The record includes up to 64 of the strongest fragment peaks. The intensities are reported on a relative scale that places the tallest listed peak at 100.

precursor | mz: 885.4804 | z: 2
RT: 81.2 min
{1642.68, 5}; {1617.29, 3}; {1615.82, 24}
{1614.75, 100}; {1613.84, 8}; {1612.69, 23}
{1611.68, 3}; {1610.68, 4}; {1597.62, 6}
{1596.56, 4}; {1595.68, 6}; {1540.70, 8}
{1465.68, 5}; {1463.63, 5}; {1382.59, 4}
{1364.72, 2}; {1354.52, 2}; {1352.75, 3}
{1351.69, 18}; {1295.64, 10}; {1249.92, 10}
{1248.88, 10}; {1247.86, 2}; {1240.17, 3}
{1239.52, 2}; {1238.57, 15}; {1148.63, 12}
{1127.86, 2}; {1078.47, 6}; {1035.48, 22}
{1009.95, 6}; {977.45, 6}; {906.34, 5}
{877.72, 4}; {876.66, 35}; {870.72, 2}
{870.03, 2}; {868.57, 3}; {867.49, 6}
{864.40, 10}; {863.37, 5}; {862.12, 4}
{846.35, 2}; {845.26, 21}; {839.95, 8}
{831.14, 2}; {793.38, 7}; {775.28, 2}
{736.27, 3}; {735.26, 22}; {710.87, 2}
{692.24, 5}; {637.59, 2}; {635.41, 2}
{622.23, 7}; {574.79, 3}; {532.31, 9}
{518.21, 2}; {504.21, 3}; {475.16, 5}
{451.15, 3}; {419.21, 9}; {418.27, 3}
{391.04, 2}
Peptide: (tmtpro)-NLC(cam)TLELFSVNR 99%
PTMs: a TMTpro tag on the N-terminus and carbamidomethylation on C3 | Precursor error: -0.2 ppm | Explained intensity: 43% | Bond coverage: 10 of 11 | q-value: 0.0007 | Species: Homo sapiens | Neutral mass: 1768.946 Da | Order not fixed by the main ion series: V10-N11
Interpreted peaks: b(1) = 419.21, y(4) = 475.16, a(2) = 504.21, b(2) = 532.31, y(5) = 622.23, b(3) = 692.24, y(6) = 735.26, y(6) isotope = 736.27, b(4)-H2O = 775.28, b(4) = 793.38, y(7) = 864.40, p-H2O 2+ = 876.66, b(5) = 906.34, y(8) = 977.45, b(6) = 1035.48, y(9) = 1078.47, b(7) = 1148.63, y(10) = 1238.57, y(10) isotope = 1239.52, b(8) = 1295.64, y(11) = 1351.69, y(11) isotope = 1352.75, b(9)-H2O = 1364.72, b(9) = 1382.59, b(11) = 1595.68, b(11) isotope = 1596.56

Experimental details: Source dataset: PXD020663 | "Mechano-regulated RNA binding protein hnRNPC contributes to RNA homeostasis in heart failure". Biological source: Homo sapiens. Protease used: trypsin. Mass spectrometer: Orbitrap Fusion Lumos. Fragmentation method: CID. MS2 resolution: low (0.5 m/z tolerance).